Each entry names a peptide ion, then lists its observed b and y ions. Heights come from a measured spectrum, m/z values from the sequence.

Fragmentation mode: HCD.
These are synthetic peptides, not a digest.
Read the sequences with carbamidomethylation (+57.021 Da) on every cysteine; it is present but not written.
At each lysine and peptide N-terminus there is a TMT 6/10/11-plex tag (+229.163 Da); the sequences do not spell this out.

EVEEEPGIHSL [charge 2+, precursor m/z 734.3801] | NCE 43
- 110.07,999 H immonium
- 132.10,10 y1
- 219.13,30 y2
- 356.19,110 y3
- 359.21,280 b1
- 458.28,160 b2
- 587.32,250 b3
- 623.35,20 y6
- 716.37,310 b4
- 845.41,340 b5
- 942.46,60 b6
- 999.48,220 b7
- 1112.57,20 b8

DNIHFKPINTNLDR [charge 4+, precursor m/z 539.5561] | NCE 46
- 175.12,390 y1
- 290.15,50 y2
- 345.20,320 b1
- 355.20,140 b4++
- 403.23,50 y3
- 405.24,40 b6+++
- 428.73,20 b5++
- 459.24,999 b2
- 517.27,50 y4
- 572.32,749 b3
- 607.36,50 b6++
- 618.32,70 y5
- 650.38,40 y9++
- 709.38,110 b4
- 723.92,30 y10++
- 732.36,100 y6
- 845.45,40 y7
- 856.45,30 b5
- 942.50,120 y8

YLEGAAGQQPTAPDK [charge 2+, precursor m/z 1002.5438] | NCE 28
- 376.28,809 y1
- 393.23,220 b1
- 491.30,10 y2
- 506.32,200 b2
- 588.36,999 y3
- 635.36,350 b3
- 659.39,200 y4
- 692.38,110 b4
- 760.44,40 y5
- 763.42,270 b5
- 834.46,280 b6
- 857.49,799 y6
- 891.48,110 b7
- 985.55,120 y7
- 1019.54,260 b8
- 1113.61,40 y8
- 1147.59,539 b9
- 1170.63,160 y9
- 1241.67,100 y10
- 1244.65,10 b10
- 1312.71,30 y11
- 1345.69,80 b11
- 1369.73,120 y12
- 1416.73,220 b12
- 1498.77,50 y13
- 1611.85,40 y14
- 1628.81,100 b14

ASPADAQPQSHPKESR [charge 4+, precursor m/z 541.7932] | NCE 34
- 175.12,50 y1
- 262.15,100 y2
- 301.21,50 b1
- 388.24,330 b2
- 391.19,10 y3
- 423.26,150 y5++
- 432.24,100 y9+++
- 491.79,70 y6++
- 535.30,170 y7++
- 556.33,190 b4
- 599.33,120 y8++
- 647.86,999 y9++
- 671.36,749 b5
- 711.89,10 y10++
- 742.39,210 b6
- 747.40,20 y11++
- 804.92,20 y12++
- 845.50,110 y5
- 870.45,80 b7
- 982.56,20 y6
- 1069.60,40 y7

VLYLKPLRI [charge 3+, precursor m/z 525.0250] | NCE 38
- 132.10,10 y1
- 288.20,30 y2
- 329.24,170 b1
- 428.30,40 y5++
- 442.32,130 b2
- 484.84,40 y6++
- 498.34,130 y4
- 538.37,999 b5++
- 566.38,230 y7++
- 586.89,20 b6++
- 605.39,130 b3
- 622.92,250 y8++
- 643.44,180 b7++
- 718.47,40 b4
- 855.60,20 y5
- 968.68,20 y6
- 1131.75,20 y7
- 1244.83,10 y8

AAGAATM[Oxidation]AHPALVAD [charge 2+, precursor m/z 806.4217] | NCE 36
- 205.08,161 y2
- 301.21,301 b1
- 372.24,226 b2
- 397.21,32 y8++
- 429.27,161 b3
- 488.27,21 y5
- 514.26,999 b9++
- 562.79,236 b10++
- 571.34,430 b5
- 585.32,473 y6
- 592.29,21 y12++
- 672.39,494 b6
- 704.38,118 b13++
- 722.38,32 y7
- 819.42,301 b7
- 890.46,516 b8
- 1027.52,118 b9

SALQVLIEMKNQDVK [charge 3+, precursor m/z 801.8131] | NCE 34
- 317.20,143 b1
- 376.28,428 y1
- 388.24,285 b2
- 475.34,999 y2
- 501.32,285 b3
- 629.38,428 b4
- 660.89,428 y7++
- 725.41,285 y8++
- 728.45,428 b5
- 781.95,285 y9++
- 786.48,428 b10++
- 832.47,285 y5
- 838.49,285 y10++
- 841.53,285 b6
- 843.50,143 b11++
- 888.03,143 y11++
- 952.06,143 y12++
- 965.05,856 b13++
- 1008.60,143 y13++

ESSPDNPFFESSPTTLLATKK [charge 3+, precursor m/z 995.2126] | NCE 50
- 359.21,559 b1
- 376.28,200 y1
- 446.24,450 b2
- 533.28,759 b3
- 630.33,20 b4
- 733.53,50 y2
- 745.36,999 b5
- 834.58,40 y3
- 859.40,749 b6
- 905.62,40 y4
- 956.45,30 b7
- 1018.70,20 y5
- 1103.52,20 b8

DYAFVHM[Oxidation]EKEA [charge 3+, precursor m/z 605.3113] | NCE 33
- 345.20,100 b1
- 426.72,10 y5++
- 481.75,430 b6++
- 495.25,240 y6++
- 508.26,120 b2
- 544.78,20 y7++
- 576.36,240 y3
- 579.30,519 b3
- 619.79,40 b8++
- 705.40,380 y4
- 726.37,999 b4
- 798.42,100 b9++
- 825.43,819 b5
- 852.43,130 y5
- 962.49,30 b6
- 989.49,40 y6

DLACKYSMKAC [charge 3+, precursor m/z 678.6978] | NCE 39
- 179.05,310 y1
- 250.09,30 y2
- 345.20,999 b1
- 458.28,290 b2
- 523.81,90 b5++
- 529.32,230 b3
- 605.34,80 b6++
- 607.34,160 y3
- 648.85,130 b7++
- 673.37,50 y7++
- 689.35,90 b4
- 714.38,60 b8++
- 738.38,100 y4
- 753.39,40 y8++
- 788.91,40 y9++
- 825.42,140 y5
- 845.45,100 y10++
- 988.48,90 y6

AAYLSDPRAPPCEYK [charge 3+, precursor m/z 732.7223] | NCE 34
- 301.21,20 b1
- 372.24,30 b2
- 376.28,30 y1
- 511.76,50 y6++
- 535.31,40 b3
- 539.34,10 y2
- 648.39,30 b4
- 673.86,999 y9++
- 735.42,20 b5
- 850.45,330 b6
- 925.47,10 y5
- 1022.52,30 y6
- 1093.55,10 y7